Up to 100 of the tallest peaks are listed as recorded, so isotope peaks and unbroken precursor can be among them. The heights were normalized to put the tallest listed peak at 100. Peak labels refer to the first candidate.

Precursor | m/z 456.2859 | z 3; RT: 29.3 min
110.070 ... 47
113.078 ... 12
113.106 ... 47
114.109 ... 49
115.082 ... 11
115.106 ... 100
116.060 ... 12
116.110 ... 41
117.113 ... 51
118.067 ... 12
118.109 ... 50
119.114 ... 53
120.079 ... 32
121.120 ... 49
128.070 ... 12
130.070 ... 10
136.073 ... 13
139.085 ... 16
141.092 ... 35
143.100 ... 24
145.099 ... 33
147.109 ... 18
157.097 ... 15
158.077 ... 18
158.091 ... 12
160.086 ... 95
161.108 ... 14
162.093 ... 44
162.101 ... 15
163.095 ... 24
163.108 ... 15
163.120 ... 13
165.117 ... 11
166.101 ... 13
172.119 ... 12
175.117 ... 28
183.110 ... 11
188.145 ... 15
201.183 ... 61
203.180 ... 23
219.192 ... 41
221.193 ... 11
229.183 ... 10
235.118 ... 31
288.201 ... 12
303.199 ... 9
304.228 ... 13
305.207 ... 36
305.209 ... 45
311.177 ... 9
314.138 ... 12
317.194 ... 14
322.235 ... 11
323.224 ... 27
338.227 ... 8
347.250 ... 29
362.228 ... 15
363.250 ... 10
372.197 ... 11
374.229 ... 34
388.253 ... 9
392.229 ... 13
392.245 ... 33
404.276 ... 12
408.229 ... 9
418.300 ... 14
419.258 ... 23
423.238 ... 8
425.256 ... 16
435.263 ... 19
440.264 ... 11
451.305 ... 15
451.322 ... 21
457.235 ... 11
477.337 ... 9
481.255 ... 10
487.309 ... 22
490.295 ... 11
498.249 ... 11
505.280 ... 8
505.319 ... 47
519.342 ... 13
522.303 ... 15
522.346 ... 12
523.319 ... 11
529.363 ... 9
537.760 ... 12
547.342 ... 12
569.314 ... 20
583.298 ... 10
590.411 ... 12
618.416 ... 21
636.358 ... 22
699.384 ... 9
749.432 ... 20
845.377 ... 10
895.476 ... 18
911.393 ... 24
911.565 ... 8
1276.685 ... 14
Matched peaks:
115.11: reporter ion
119.11: reporter ion
117.11: reporter ion
118.11: reporter ion
114.11: reporter ion
121.12: reporter ion
110.07: immonium H
113.11: reporter ion
505.32: b2
305.21: cleaved tag
116.11: reporter ion
392.25: b1
175.12: y1
487.31: b2-H2O
636.36: y5
618.42: b3
749.43: y6
425.26: y3
522.30: y4
158.09: y1-NH3
288.20: y2
590.41: a3
408.23: y3-NH3
477.34: a2
505.28: y4-NH3
Match: [iTRAQ8plex]-SLLLNPHLR
Probability correct: 0.99
Lower-ranked matches: n/a
Modifications: an iTRAQ 8-plex tag on the N-terminus | Monoisotopic mass: 1365.8399 Da | Backbone bonds with an ion: 8 of 8 | Protein match: Zinc finger HIT domain-containing protein 3 (Znhit3, Q9CQK1) | Position in protein: 99-107 | Protein's organism: Mus musculus | Precursor neutral mass: 1365.836 Da | Order not shown by the fragments: none

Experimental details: Taxonomy: Mus musculus. Enzyme: trypsin. Measurements were performed with TripleTOF 5600 as the instrument.